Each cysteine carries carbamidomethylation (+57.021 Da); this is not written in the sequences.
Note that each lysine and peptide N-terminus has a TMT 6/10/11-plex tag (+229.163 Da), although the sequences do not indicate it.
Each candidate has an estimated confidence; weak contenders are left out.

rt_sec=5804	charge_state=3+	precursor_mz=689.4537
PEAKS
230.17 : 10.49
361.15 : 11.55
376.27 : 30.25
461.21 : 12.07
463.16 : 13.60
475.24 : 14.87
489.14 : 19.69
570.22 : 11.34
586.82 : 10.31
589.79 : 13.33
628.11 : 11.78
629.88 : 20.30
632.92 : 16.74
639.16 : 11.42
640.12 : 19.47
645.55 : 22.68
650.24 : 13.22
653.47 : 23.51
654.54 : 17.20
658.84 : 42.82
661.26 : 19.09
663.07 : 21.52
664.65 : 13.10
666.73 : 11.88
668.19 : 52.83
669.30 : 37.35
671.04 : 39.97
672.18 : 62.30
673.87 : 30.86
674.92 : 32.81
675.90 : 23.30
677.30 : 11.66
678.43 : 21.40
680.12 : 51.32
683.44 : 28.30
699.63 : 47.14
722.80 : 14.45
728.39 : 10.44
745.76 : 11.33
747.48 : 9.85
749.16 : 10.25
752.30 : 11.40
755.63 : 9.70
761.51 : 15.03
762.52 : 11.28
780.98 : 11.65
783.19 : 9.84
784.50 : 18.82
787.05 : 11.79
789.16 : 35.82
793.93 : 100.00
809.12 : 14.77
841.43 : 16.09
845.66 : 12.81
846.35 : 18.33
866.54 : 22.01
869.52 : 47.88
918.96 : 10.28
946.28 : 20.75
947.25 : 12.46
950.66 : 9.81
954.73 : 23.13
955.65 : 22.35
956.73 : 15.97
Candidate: VGLAVPILSTVAALRK
Est. probability: 0.99
Source protein: Ubiquitin carboxyl-terminal hydrolase 43 (Usp43, Q8BUM9)
Ions assigned: y15++ = 869.52, y11++ = 699.63, y1 = 376.27, y3 = 645.55, y13++ = 784.50, b15++ = 846.35, y14++ = 841.43, y12++ = 749.16

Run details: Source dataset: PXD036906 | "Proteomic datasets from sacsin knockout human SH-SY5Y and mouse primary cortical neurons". The sample under study is from Mus musculus. enzyme=trypsin. The technique used to fragment the peptides was CID. Fragment m/z values are accurate only to about 0.5.